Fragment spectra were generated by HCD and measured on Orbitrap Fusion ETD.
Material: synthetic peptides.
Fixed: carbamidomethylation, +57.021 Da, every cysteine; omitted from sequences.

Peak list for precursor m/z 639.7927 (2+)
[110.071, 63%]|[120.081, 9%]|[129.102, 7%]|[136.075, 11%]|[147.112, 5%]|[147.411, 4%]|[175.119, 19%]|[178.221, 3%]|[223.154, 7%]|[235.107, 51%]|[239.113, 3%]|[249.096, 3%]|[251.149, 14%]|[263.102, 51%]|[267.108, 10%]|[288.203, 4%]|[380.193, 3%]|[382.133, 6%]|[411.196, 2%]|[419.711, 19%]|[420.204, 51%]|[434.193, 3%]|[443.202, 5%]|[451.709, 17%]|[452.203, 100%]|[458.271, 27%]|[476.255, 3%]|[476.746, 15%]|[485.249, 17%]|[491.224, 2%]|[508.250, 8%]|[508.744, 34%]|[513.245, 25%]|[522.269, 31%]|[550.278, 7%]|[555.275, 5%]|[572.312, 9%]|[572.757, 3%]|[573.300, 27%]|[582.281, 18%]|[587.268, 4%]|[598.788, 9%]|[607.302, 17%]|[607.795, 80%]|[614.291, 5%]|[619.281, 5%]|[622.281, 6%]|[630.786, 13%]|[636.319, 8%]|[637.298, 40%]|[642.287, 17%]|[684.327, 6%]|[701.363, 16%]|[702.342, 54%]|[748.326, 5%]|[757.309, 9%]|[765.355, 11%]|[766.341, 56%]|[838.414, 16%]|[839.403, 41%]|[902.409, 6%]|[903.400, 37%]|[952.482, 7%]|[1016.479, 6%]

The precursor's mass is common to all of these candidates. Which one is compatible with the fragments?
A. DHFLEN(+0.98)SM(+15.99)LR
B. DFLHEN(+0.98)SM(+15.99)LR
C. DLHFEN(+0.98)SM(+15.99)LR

Answer: B (DFLHEN(+0.98)SM(+15.99)LR). Matching b and y ions: 9 for A, 14 for B and 9 for C.

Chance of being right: 0.99
Peaks accounted for:
| m/z | ion |
|---|---|
| 110.071 | imm. H |
| 120.081 | imm. F |
| 175.119 | y1 |
| 223.154 | internal LH-CO |
| 235.107 | a2 |
| 239.113 | internal HE-CO |
| 249.096 | internal HE-H2O |
| 251.149 | internal LH |
| 263.102 | b2 |
| 267.108 | internal HE |
| 288.203 | y2 |
| 380.193 | internal LHE |
| 382.133 | internal HEN(+0.98) |
| 420.204 | y7-CH4SO^2 |
| 443.202 | y7-H2O^2 |
| 452.203 | y7^2 |
| 458.271 | y4-CH4SO |
| 476.746 | y8-CH4SO^2 |
| 485.249 | a4 |
| 508.744 | y8^2 |
| 513.245 | b4 |
| 522.269 | y4 |
| 550.278 | y9-CH4SO^2 |
| 573.300 | y5-CH4SO |
| 582.281 | y9^2 |
| 607.795 | precursor-CH4SO^2 |
| 614.291 | a5 |
| 619.281 | y5-H2O |
| 630.786 | precursor-H2O^2 |
| 637.298 | y5 |
| 642.287 | b5 |
| 702.342 | y6-CH4SO |
| 748.326 | y6-H2O |
| 757.309 | b6 |
| 766.341 | y6 |
| 839.403 | y7-CH4SO |
| 903.400 | y7 |
| 952.482 | y8-CH4SO |
| 1016.479 | y8 |